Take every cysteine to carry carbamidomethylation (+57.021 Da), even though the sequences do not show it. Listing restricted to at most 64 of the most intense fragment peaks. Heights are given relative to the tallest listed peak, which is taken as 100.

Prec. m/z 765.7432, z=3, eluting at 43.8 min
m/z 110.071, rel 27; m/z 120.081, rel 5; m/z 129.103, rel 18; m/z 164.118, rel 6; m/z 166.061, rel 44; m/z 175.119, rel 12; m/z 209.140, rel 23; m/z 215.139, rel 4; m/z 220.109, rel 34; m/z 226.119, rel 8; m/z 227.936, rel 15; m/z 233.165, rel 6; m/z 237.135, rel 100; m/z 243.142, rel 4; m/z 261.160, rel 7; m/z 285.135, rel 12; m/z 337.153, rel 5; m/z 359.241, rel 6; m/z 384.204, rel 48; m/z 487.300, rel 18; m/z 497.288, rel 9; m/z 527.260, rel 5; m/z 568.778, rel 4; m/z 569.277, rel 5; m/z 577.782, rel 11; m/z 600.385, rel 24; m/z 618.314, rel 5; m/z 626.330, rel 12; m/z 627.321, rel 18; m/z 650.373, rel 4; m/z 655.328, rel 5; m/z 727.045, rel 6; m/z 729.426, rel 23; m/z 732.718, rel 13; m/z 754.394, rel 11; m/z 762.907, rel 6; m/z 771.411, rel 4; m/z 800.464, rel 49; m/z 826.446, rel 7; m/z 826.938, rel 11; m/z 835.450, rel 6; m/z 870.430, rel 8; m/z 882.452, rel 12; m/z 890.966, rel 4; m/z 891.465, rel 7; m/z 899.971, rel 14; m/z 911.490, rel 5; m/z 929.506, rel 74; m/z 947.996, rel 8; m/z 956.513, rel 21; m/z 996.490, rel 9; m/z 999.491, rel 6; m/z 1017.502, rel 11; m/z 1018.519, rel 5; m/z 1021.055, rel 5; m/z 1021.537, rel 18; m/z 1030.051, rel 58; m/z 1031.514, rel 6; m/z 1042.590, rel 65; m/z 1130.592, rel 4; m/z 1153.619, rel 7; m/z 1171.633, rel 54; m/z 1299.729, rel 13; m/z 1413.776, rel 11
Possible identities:
* VHFLEQQNKEIEAEIQALR - 0.99
PTMs: none; Molecular formula: C101H163N29O32; Monoisotopic mass: 2294.2019 Da; Cleavages seen: 17 of 18; Neutral mass: 2294.208 Da; Residues whose order the peaks leave open: A17-L18
Labelled peaks: 110.071: imm. H, 120.081: imm. F, 175.119: y1, 209.140: a2, 233.165: int(FL-CO), 237.135: b2, 261.160: int(FL), 285.135: int(HF), 359.241: y3, 384.204: b3, 487.300: y4, 497.288: b4, 527.260: int(HFLE), 600.385: y5, 618.314: b10-H2O++, 626.330: b5, 627.321: b10++, 650.373: y11++, 729.426: y6, 732.718: y18+++, 754.394: b6, 762.907: y13-NH3++, 771.411: y13++, 800.464: y7, 826.446: y14-H2O++, 826.938: y14-NH3++, 835.450: y14++, 882.452: b7, 890.966: y15-H2O++, 891.465: y15-NH3++, 899.971: y15++, 911.490: y8-H2O, 929.506: y8, 947.996: y16-NH3++, 956.513: y16++, 996.490: b8, 1021.537: y17-NH3++, 1030.051: y17++, 1042.590: y9, 1153.619: y10-H2O, 1171.633: y10, 1299.729: y11, 1413.776: y12

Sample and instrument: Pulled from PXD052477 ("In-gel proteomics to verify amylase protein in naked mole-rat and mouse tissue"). The study covers Mus musculus and Heterocephalus glaber. Recorded for this sample: extract: in-gel tryptic digest. The digestion used trypsin. The peptide ions were fragmented by HCD; the mass spectrometer was Orbitrap Exploris 480.